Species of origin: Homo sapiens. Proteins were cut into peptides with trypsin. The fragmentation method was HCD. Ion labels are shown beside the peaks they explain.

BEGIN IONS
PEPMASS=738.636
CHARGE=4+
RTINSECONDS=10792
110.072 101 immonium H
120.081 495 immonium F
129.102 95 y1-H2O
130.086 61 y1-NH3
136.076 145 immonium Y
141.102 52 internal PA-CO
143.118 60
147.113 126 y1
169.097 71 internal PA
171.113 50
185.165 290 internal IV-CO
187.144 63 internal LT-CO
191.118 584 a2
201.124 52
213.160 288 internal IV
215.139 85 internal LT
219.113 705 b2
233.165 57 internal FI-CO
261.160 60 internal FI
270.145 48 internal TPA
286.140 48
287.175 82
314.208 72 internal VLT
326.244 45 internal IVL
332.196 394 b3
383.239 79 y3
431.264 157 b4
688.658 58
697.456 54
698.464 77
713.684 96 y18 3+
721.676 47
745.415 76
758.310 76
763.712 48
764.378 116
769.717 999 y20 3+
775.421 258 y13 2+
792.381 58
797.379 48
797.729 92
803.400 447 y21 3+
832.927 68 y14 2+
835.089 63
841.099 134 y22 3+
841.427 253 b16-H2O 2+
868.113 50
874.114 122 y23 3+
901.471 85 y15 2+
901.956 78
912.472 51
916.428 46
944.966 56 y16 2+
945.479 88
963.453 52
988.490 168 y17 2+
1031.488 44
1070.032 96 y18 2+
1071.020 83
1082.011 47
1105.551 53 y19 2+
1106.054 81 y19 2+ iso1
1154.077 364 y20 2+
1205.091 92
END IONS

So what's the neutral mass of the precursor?
That works out to 2950.515 Da: (m/z − 1.00728) × 4.

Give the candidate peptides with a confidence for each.
AFIVLTPAYSSHDPEALTRELQEHVK
Est. probability: 0.99
Lower-ranked matches: none

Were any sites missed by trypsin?
Count: 1. Location: after R19.

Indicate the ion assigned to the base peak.
Ion y20 3+ is the peak at m/z 769.717: the last 20 residues (PAYSSHDPEALTRELQEHVK), charge 3+.

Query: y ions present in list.
y1, y3, y13, y14, y15, y16, y17, y18, y19, y20, y21, y22 and y23.

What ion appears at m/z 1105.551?
The ion y19 2+ gives the peak at m/z 1105.551; it corresponds to the last 19 residues (AYSSHDPEALTRELQEHVK), charge 2+.